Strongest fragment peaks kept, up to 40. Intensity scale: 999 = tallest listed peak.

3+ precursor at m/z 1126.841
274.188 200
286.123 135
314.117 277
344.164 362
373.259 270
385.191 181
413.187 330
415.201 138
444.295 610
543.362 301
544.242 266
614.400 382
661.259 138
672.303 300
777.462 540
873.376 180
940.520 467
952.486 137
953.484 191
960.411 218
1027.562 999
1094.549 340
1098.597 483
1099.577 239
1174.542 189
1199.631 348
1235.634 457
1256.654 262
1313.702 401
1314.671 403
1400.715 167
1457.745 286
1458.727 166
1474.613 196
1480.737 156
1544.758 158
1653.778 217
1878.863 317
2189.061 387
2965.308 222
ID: C(pyrocam)GLVPVM(ox)AEQSNSQSC(cam)SSGSGGTASYYAVAVVR [65%]
Assigned peaks: 274.19 is y2; 373.26 is y3; 444.30 is y4; 543.36 is y5; 614.40 is y6; 777.46 is y7; 940.52 is y8; 1027.56 is y9; 1098.60 is y10; 1199.63 is y11; 1256.65 is y12; 1313.70 is y13; 1400.72 is y14; 1457.75 is y15; 1544.76 is y16; 1878.86 is y19; 314.12 is b3; 413.19 is b4; 286.12 is a3; 385.19 is a4; 344.16 is PVM(ox) internal; 415.20 is PVM(ox)A internal; 544.24 is PVM(ox)AE internal; 672.30 is PVM(ox)AEQ internal

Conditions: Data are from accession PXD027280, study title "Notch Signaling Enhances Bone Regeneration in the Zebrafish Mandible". Species of origin: Danio rerio. Sample details: material: regenerating mandible tissue. The digesting enzyme was trypsin. MS instrument: Q Exactive HF. Processing: isotope clusters collapsed and converted to charge 1; other peaks left as measured.